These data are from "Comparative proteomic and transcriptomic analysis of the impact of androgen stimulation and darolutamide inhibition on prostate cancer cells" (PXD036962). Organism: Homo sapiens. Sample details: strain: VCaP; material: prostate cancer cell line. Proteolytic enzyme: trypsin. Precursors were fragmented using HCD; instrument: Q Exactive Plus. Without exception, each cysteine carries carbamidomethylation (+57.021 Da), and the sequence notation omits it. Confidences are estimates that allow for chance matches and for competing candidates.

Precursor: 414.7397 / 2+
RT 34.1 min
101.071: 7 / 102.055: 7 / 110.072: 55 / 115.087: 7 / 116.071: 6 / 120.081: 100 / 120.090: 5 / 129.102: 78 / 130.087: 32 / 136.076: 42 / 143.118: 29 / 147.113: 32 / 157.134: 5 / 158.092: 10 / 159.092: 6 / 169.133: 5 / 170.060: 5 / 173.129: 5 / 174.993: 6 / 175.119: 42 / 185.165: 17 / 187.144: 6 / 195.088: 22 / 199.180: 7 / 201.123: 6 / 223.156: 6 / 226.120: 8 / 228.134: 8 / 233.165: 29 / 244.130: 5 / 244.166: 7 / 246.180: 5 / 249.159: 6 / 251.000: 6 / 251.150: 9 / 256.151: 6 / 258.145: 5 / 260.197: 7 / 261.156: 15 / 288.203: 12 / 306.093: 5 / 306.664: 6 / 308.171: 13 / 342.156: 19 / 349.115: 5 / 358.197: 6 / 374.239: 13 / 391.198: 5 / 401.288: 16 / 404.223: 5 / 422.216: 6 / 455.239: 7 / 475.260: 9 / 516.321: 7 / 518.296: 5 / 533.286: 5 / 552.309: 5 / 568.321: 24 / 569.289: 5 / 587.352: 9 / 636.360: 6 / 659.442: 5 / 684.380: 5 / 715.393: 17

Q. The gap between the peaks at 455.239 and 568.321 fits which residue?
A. The separation is 113.082, consistent with leucine or isoleucine (L/I) at residue mass 113.084.

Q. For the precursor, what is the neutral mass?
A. Using (m/z − 1.00728) × 2, the mass is 827.465 Da.

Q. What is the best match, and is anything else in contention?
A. {"LFGHLNK": 0.99}

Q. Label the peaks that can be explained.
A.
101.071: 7 [none] / 102.055: 7 [none] / 110.072: 55 [immonium H] / 115.087: 7 [none] / 116.071: 6 [none] / 120.081: 100 [immonium F] / 120.090: 5 [none] / 129.102: 78 [y1-H2O] / 130.087: 32 [y1-NH3] / 136.076: 42 [none] / 143.118: 29 [none] / 147.113: 32 [y1] / 157.134: 5 [none] / 158.092: 10 [none] / 159.092: 6 [none] / 169.133: 5 [none] / 170.060: 5 [none] / 173.129: 5 [none] / 174.993: 6 [none] / 175.119: 42 [none] / 185.165: 17 [none] / 187.144: 6 [none] / 195.088: 22 [none] / 199.180: 7 [none] / 201.123: 6 [none] / 223.156: 6 [none] / 226.120: 8 [none] / 228.134: 8 [none] / 233.165: 29 [a2] / 244.130: 5 [y2-NH3] / 244.166: 7 [none] / 246.180: 5 [none] / 249.159: 6 [none] / 251.000: 6 [none] / 251.150: 9 [none] / 256.151: 6 [y4++] / 258.145: 5 [none] / 260.197: 7 [none] / 261.156: 15 [b2] / 288.203: 12 [none] / 306.093: 5 [none] / 306.664: 6 [none] / 308.171: 13 [int GHL] / 342.156: 19 [int FGH] / 349.115: 5 [none] / 358.197: 6 [y6++] / 374.239: 13 [y3] / 391.198: 5 [none] / 401.288: 16 [none] / 404.223: 5 [none] / 422.216: 6 [int GHLN] / 455.239: 7 [b4] / 475.260: 9 [none] / 516.321: 7 [none] / 518.296: 5 [none] / 533.286: 5 [none] / 552.309: 5 [none] / 568.321: 24 [b5] / 569.289: 5 [none] / 587.352: 9 [none] / 636.360: 6 [none] / 659.442: 5 [none] / 684.380: 5 [none] / 715.393: 17 [y6]

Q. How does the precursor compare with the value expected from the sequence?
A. Compared with the calculated m/z (414.7400), the error amounts to -0.6 ppm.

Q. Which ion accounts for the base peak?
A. The peak at m/z 120.081 is the ion immonium F, which here means the immonium ion of phenylalanine.